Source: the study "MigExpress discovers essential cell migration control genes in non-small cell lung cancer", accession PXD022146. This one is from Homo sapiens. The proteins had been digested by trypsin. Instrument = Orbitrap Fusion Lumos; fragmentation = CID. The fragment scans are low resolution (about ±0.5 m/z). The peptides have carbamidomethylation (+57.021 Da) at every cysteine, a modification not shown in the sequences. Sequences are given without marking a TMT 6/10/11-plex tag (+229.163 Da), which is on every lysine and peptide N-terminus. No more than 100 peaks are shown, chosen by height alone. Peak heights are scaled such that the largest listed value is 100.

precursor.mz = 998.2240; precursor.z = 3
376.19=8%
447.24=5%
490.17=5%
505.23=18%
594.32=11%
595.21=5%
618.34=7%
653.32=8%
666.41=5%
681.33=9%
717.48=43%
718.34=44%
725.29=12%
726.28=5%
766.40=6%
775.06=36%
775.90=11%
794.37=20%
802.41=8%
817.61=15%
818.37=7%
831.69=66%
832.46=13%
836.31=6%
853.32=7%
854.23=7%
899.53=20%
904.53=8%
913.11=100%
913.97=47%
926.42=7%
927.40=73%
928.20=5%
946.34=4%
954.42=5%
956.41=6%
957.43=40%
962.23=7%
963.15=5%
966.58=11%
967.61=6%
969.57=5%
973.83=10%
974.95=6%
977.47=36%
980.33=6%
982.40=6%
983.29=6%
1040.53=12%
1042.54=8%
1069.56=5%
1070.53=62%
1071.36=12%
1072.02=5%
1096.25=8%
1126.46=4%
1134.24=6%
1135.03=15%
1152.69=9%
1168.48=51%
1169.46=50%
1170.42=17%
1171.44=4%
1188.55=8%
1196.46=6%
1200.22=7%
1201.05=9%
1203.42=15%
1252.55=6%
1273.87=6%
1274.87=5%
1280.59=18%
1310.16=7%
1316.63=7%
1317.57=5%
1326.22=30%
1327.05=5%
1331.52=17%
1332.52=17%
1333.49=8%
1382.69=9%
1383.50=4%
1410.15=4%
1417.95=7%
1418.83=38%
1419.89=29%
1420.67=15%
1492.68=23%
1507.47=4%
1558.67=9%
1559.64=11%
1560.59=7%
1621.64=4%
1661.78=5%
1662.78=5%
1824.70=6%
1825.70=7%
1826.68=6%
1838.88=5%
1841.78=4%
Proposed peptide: IFQALCKDNIYPAFQMFAK
Reliability: near certain
Lower-ranked matches: nothing close
Molecular formula: C132[13C]12H221N28[15N]3O33S2 | Calculated mass: 2991.6323 Da | Precursor error: +6.0 ppm | Explained intensity: 37% | Protein match: Solute carrier family 12 member 2 (SLC12A2, P55011) | Location: 625-643 | Organism: Homo sapiens | Measured neutral mass: 2991.650 Da
Labelled peaks: y(1) (376.19), y(2) (447.24), y(3) (594.32), y(4) (725.29), y(8) (1168.48), y(9) (1331.52), y(9)++ (666.41), y(11) (1558.67), y(14)++ (1096.25), y(15)++ (1152.69), y(16)++ (1188.55), b(2) (490.17), b(3) (618.34), b(5) (802.41), b(8)++ (718.34), b(9)++ (775.06), b(10) (1661.78), b(10)++ (831.69), b(11)++ (913.11), b(14)++ (1070.53), b(15)++ (1135.03), b(16)++ (1200.22), b(17)++ (1273.87), y(3) M+1 (595.21), y(4) M+1 (726.28), y(9) M+1 (1332.52), b(10) M+1 (1662.78)